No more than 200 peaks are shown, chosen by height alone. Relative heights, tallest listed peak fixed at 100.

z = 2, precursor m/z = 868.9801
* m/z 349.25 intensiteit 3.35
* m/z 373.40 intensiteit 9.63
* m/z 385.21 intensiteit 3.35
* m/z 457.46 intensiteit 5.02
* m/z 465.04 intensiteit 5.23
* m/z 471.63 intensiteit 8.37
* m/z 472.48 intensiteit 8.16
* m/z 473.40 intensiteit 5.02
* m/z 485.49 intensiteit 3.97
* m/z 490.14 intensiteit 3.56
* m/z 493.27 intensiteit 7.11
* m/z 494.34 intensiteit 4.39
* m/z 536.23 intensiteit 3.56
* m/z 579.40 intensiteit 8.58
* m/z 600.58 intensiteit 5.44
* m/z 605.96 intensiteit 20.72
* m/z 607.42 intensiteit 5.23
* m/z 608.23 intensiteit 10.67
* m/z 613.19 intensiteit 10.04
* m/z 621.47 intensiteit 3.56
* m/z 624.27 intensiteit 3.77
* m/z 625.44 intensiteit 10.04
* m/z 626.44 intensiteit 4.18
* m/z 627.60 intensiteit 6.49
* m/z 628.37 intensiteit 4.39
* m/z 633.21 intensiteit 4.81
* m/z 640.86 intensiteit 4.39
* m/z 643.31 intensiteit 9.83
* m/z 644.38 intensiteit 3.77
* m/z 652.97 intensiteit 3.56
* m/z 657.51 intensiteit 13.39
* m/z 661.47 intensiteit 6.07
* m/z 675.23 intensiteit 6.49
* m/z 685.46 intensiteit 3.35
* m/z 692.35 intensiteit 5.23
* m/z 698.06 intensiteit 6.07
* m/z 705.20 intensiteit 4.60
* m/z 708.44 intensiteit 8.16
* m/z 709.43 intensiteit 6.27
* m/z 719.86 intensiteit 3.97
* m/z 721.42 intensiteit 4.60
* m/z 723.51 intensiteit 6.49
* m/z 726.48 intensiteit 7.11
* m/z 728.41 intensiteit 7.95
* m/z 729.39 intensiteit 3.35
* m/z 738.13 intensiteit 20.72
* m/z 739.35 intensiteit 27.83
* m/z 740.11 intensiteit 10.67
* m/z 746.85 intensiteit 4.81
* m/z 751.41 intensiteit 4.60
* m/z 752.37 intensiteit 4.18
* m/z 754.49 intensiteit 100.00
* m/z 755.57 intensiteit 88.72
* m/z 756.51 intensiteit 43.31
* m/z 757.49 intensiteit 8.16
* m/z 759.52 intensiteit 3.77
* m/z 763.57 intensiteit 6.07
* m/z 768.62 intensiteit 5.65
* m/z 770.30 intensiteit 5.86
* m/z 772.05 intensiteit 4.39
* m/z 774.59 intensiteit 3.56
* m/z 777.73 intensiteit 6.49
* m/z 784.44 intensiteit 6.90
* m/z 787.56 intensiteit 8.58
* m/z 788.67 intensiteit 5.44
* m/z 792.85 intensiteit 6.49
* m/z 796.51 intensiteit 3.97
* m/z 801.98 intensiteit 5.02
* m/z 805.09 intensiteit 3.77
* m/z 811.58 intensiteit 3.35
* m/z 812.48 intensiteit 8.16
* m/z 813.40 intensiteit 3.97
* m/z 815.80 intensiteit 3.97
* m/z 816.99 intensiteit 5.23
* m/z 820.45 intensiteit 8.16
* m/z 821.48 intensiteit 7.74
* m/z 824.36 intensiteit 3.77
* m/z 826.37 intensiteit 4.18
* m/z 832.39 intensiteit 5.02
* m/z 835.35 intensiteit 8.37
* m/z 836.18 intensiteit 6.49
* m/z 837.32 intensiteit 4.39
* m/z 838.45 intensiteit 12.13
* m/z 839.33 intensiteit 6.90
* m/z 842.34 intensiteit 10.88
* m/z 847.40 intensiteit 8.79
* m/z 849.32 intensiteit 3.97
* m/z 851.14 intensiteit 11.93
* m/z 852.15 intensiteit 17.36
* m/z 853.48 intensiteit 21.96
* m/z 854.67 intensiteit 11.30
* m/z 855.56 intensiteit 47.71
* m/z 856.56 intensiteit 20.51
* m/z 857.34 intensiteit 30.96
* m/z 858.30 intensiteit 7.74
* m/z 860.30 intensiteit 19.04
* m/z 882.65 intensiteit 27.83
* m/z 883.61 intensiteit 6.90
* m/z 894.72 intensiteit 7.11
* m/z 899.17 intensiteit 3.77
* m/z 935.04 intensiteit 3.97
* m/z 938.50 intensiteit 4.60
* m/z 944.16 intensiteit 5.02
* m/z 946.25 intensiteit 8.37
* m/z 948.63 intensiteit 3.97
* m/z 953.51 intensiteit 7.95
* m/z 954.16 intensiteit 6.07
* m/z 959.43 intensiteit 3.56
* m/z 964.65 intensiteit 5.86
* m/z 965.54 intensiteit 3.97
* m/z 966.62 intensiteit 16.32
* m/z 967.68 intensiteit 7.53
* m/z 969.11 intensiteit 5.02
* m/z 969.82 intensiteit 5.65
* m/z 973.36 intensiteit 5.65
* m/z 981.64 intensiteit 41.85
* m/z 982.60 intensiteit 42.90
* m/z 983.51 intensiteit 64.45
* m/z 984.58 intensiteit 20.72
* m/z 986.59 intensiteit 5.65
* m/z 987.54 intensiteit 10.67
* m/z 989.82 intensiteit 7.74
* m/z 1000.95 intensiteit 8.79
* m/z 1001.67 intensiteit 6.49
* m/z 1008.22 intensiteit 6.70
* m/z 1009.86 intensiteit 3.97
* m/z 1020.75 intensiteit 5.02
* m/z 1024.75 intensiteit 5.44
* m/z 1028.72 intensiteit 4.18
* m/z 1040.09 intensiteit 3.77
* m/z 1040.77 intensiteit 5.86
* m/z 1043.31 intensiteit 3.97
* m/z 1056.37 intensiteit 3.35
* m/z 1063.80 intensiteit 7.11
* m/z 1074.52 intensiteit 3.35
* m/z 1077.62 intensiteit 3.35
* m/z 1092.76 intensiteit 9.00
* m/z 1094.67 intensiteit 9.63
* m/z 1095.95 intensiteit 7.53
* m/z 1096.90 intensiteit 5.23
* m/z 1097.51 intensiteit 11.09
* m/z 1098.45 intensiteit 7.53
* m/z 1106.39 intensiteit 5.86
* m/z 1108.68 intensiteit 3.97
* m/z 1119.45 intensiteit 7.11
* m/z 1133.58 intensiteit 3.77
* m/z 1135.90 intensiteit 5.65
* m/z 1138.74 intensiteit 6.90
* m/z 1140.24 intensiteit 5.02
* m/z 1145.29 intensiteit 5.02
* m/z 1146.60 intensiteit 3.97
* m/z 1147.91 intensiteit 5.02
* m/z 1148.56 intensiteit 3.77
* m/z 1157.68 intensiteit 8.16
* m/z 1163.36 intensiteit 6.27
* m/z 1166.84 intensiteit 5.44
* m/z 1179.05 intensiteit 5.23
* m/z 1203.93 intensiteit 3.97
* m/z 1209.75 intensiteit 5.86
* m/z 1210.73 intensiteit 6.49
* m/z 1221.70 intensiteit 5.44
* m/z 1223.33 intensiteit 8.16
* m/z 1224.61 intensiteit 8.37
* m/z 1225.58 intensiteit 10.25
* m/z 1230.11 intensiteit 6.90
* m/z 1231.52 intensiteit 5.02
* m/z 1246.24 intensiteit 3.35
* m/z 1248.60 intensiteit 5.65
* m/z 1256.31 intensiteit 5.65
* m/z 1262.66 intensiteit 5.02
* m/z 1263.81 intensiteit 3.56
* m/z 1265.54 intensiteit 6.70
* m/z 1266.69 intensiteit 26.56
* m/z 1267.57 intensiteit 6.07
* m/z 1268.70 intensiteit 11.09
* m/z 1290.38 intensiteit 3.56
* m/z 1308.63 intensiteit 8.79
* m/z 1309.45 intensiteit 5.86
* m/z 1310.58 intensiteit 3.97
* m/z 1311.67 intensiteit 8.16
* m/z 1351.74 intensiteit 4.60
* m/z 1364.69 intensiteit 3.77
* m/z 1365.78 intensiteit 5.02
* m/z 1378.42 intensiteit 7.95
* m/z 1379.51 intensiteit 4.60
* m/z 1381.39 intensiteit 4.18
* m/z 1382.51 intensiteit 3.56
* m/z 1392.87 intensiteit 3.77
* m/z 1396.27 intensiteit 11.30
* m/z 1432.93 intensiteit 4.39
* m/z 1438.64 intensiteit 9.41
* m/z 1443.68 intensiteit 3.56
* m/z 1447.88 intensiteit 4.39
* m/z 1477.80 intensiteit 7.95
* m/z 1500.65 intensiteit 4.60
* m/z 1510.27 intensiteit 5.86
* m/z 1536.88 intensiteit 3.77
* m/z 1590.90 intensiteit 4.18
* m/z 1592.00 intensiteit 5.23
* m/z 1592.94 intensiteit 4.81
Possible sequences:
1) NIDQGDIVQPGQVLIK, probability 0.99
Modified residues: none; Matched intensity: 30%; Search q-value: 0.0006; Measured neutral mass: 1735.946 Da
Annotation: y3 373.40; y5 600.58; b6 643.31; b6 iso1 644.38; y6 657.51; a7 728.41; b7-NH3 739.35; y7 754.49; b8-NH3 838.45; b8-NH3 iso1 839.33; b8 855.56; b8 iso1 856.56; p-H2O^2 860.30; y8 882.65; y8 iso1 883.61; b9-NH3 966.62; b9-NH3 iso1 967.68; y9 981.64; b9 983.51; b9 iso1 984.58; y10 1094.67; y11 1209.75; y12 1266.69; y12 iso1 1267.57; b13 1364.69; b14 1477.80; b15 1590.90

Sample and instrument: The study covers Bathymodiolus thermophilus and Bathymodiolus azoricus. The sample: material: gill tissue. Protease for the digest: trypsin. Low-resolution MS/MS; allow 0.5 m/z on fragment masses.